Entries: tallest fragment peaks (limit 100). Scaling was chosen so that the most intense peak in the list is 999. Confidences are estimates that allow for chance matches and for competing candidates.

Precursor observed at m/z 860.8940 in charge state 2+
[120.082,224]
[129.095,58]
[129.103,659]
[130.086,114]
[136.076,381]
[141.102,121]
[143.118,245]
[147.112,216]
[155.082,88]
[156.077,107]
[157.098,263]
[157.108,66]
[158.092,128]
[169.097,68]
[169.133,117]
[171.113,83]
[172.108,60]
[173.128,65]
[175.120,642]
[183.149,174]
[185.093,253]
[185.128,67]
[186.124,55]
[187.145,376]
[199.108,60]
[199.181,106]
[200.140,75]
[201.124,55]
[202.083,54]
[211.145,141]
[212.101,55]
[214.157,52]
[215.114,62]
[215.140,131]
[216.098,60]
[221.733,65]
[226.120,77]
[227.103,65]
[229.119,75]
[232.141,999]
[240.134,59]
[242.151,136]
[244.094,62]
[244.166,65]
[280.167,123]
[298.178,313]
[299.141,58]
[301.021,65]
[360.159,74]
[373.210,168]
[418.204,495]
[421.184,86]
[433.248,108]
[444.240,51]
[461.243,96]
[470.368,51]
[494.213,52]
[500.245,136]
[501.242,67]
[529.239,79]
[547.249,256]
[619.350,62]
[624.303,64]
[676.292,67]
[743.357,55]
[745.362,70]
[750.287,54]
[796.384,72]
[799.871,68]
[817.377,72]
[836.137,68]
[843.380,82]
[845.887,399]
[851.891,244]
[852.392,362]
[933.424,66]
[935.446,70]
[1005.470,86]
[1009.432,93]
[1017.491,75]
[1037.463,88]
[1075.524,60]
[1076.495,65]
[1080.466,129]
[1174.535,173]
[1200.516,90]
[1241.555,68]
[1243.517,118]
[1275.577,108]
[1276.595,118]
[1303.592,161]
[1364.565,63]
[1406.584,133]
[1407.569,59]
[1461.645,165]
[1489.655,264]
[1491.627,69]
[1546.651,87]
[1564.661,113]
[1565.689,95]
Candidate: none found
Neutral mass: 1719.773 Da

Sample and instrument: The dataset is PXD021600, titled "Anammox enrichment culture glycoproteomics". Species listed for the study: Candidatus Kuenenia stuttgartensis and Candidatus Brocadia sapporoensis. Conditions of this sample: material: enrichment culture biomass. Proteins were subjected to digestion with trypsin. Setup: Q Exactive, HCD.